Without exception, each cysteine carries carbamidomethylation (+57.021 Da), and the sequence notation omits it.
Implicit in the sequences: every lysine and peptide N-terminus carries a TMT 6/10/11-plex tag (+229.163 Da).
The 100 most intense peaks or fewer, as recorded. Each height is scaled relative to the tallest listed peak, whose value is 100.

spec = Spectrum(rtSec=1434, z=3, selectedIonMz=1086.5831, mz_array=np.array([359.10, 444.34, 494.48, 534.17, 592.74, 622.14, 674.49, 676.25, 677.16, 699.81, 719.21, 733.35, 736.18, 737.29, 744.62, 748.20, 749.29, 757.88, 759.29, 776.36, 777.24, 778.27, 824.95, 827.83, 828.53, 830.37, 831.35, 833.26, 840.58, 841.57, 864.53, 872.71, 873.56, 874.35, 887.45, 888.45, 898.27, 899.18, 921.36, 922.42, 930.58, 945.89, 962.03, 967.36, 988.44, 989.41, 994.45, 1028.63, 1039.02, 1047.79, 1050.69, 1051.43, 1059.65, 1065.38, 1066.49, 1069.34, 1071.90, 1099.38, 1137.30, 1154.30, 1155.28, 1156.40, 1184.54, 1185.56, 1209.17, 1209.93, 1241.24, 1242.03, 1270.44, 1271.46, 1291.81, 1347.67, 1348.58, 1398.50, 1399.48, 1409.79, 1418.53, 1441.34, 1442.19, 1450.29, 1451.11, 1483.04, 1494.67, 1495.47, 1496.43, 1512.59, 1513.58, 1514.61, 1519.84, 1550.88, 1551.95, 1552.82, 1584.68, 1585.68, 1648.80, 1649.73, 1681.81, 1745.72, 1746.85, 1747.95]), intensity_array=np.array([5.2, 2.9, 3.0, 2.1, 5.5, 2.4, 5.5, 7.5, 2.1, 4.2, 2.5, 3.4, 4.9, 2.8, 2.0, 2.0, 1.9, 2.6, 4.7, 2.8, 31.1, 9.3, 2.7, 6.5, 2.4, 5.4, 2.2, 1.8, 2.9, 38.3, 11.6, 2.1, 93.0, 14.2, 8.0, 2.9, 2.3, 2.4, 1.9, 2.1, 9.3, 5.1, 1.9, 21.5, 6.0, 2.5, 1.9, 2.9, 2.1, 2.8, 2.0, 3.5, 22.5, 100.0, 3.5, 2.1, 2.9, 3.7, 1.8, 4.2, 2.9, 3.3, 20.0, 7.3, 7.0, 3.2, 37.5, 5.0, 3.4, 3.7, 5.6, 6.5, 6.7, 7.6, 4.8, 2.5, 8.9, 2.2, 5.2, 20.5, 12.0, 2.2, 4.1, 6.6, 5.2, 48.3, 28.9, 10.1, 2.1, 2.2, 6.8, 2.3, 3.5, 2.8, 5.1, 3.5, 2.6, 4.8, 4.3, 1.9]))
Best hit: EPGYTPPGAGNQNPPGM(+15.99)YPVTGPKK
Conf.: 99%
PTMs: oxidation on M17
Molecular formula: C138[13C]12H232N33[15N]3O42S
Precursor mass error: +3.5 ppm
Cleavages seen: 16 of 24
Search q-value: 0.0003
Protein match: Lipoma-preferred partner (LPP, Q93052)
Taxon: Homo sapiens
Measured neutral mass: 3256.727 Da
Marked peaks: 592.74 = y7²⁺ | 676.25 = b4 | 677.16 = b4 13C | 699.81 = b12²⁺ | 733.35 = y2 | 759.29 = b5-H2O | 776.36 = y10²⁺ | 777.24 = b5 | 778.27 = b5 13C | 830.37 = y3 | 831.35 = y3 13C | 864.53 = y12-H2O²⁺ | 873.56 = y12²⁺ | 887.45 = y4 | 888.45 = y4 13C | 930.58 = y13²⁺ | 967.36 = y24³⁺ | 988.44 = y5 | 989.41 = y5 13C | 1051.43 = y15²⁺ | 1099.38 = b9 | 1156.40 = b10 | 1184.54 = y7 | 1185.56 = y7 13C | 1241.24 = y20²⁺ | 1270.44 = b11 | 1347.67 = y8 | 1348.58 = y8 13C | 1398.50 = b12 | 1399.48 = b12 13C | 1450.29 = y24²⁺ | 1512.59 = b13 | 1513.58 = b13 13C | 1648.80 = y11 | 1649.73 = y11 13C

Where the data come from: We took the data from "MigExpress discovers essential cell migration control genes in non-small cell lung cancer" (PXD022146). The sample was taken from Homo sapiens. Recorded for this sample: material: cultured cells (cell lysate); medium: RPMI with 10% FBS. The protease used was trypsin. Which instrument and fragmentation? Orbitrap Fusion Lumos and CID. Fragments were measured at unit resolution, so match them within 0.5 m/z.